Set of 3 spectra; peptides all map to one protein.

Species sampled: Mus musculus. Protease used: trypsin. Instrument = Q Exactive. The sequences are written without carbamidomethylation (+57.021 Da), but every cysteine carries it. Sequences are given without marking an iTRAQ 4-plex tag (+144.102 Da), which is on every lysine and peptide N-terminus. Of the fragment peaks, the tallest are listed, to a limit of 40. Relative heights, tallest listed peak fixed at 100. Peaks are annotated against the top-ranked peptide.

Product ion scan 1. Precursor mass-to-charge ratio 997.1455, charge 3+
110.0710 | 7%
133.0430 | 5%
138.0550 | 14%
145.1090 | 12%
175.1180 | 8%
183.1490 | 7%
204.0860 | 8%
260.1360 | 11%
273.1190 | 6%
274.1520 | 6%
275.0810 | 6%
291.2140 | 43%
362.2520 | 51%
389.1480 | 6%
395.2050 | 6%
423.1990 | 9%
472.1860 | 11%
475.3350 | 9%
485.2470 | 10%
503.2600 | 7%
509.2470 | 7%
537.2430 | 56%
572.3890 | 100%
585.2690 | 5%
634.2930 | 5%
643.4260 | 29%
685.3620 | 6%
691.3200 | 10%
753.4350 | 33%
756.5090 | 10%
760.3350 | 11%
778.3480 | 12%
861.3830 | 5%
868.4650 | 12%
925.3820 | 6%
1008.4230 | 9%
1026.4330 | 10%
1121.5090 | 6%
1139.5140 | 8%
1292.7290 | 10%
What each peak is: {"291.2140": "y1 +K", "362.2520": "y2 +A", "475.3350": "y3 +L", "572.3890": "y4 +P", "643.4260": "y5 +A", "756.5090": "y6 +L", "260.1360": "b1 +D", "423.1990": "b2 +Y", "537.2430": "b3 +N", "634.2930": "b4 +P", "691.3200": "b5 +G", "778.3480": "b6 +S", "925.3820": "b7 +M(ox)", "1026.4330": "b8 +T", "1139.5140": "b9 +I", "760.3350": "b6-H2O", "861.3830": "b7-CH4SO", "1008.4230": "b8-H2O", "1121.5090": "b9-H2O", "395.2050": "a2", "509.2470": "a3", "273.1190": "internal-SNA", "275.0810": "internal-NC", "389.1480": "internal-PGSM(ox)", "133.0430": "immonium C(cam)", "145.1090": "intact tag"}
What it could be:
1) DYNPGSM(ox)TIVSNASCTTNCLAPLAK [confident]

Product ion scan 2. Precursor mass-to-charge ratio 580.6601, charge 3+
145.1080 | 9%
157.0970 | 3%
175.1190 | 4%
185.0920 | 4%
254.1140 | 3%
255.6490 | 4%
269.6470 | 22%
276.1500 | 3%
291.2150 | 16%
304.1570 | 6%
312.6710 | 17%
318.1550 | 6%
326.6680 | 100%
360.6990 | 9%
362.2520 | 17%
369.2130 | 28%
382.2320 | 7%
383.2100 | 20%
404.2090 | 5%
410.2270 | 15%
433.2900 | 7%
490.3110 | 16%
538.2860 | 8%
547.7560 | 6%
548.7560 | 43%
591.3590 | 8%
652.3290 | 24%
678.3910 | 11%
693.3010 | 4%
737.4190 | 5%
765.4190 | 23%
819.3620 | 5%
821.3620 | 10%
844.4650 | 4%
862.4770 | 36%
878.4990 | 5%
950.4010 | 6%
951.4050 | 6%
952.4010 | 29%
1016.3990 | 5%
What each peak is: {"291.2150": "y1 +K", "362.2520": "y2 +A", "433.2900": "y3 +A", "490.3110": "y4 +G", "591.3590": "y5 +T", "678.3910": "y6 +S", "862.4770": "y8 +PS", "410.2270": "b3 +GAH", "538.2860": "b4 +Q", "269.6470": "b4++", "652.3290": "b5 +N", "326.6680": "b5++", "765.4190": "b6 +I", "383.2100": "b6++", "878.4990": "b7 +I", "844.4650": "y8-H2O", "318.1550": "b5-NH3++", "382.2320": "a3", "737.4190": "a6", "157.0970": "internal-PS-CO", "185.0920": "internal-PS", "145.1080": "intact tag"}
What it could be:
1) GAHQNIIPSSTGAAK [confident]

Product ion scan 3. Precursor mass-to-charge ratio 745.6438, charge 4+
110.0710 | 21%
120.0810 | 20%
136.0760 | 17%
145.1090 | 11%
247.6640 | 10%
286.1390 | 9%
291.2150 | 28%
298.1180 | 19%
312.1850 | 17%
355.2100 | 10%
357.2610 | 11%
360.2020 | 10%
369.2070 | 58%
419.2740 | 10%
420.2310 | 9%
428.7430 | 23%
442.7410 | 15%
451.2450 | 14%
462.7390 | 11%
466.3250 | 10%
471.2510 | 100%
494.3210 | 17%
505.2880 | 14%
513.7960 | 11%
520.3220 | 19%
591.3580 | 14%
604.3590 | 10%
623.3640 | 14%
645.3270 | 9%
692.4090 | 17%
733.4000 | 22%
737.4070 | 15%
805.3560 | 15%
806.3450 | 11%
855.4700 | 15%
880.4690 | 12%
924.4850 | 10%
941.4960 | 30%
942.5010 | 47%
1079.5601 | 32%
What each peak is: {"291.2150": "y1 +K", "419.2740": "y2 +Q", "520.3220": "y3 +T", "591.3580": "y4 +A", "692.4090": "y5 +T", "855.4700": "y6 +Y", "942.5010": "y7 +S", "1079.5601": "y8 +H", "357.2610": "b2 +VI", "494.3210": "b3 +H", "247.6640": "b3++", "623.3640": "b4 +E", "312.1850": "b4++", "737.4070": "b5 +N", "369.2070": "b5++", "442.7410": "b6++ +F", "941.4960": "b7 +G", "471.2510": "b7++", "360.2020": "b5-H2O++", "462.7390": "b7-NH3++", "466.3250": "a3", "286.1390": "internal-VEG", "110.0710": "immonium H", "120.0810": "immonium F", "136.0760": "immonium Y", "145.1090": "intact tag"}
What it could be:
1) VIHENFGIVEGLM(ox)TTVHSYTATQK [confident]

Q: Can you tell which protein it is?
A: Glyceraldehyde-3-phosphate dehydrogenase, testis-specific (Gapdhs, Q64467).

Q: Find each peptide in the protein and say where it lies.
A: DYNPGSMTIVSNASCTTNCLAPLAK (242-266), VIHENFGIVEGLMTTVHSYTATQK (267-290), GAHQNIIPSSTGAAK (305-319).

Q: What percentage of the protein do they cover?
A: In residues: 64 of 440, or 15%.